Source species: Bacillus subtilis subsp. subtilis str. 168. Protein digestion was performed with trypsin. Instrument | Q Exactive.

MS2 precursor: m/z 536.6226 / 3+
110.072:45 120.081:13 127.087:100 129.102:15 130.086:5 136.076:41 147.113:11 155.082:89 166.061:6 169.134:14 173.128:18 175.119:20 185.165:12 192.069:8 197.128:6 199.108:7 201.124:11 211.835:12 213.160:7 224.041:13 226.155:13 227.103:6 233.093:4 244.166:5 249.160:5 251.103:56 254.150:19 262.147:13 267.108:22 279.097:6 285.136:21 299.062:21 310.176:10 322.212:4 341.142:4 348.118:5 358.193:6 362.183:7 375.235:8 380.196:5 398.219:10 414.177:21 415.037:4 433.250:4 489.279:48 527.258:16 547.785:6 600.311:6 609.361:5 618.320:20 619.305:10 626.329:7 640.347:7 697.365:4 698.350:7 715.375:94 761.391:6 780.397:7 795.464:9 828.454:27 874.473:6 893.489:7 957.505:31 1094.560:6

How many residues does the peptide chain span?
Residues: 14.

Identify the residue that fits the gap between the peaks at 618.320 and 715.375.
Between the peaks lies a gap of 97.055, matching proline (P), for which the residue mass is 97.053.

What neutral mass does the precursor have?
Subtract 1.00728 from the m/z and multiply the result by 3: 1606.846 Da.

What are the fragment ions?
175.119 -> y1 +R | 375.235 -> y3 +LS | 489.279 -> y4 +N | 618.320 -> y5 +E | 715.375 -> y6 +P | 358.193 -> y6(2+) | 828.454 -> y7 +L | 957.505 -> y8 +E | 1094.560 -> y9 +H | 547.785 -> y9(2+) | 155.082 -> b2 +GP | 254.150 -> b3 +V | 893.489 -> b8 | 600.311 -> y5-18 | 697.365 -> y6-18 | 698.350 -> y6-17 | 127.087 -> a2 | 226.155 -> a3 | 169.134 -> int. PV-28 | 173.128 -> int. LS-28 | 185.165 -> int. VL-28 | 197.128 -> int. PV | 199.108 -> int. PE-28 | 201.124 -> int. LS | 213.160 -> int. VL | 227.103 -> int. PE | 267.108 -> int. HE | 285.136 -> int. FH | 362.183 -> int. HEL-18 | 380.196 -> int. HEL | 398.219 -> int. LFH | 414.177 -> int. FHE | 110.072 -> imm H | 120.081 -> imm F

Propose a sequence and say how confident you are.
GPVLFHELPENLSR 99%

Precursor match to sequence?
From the calculated m/z, 536.6229, an error of -0.5 ppm follows.

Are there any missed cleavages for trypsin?
It has none.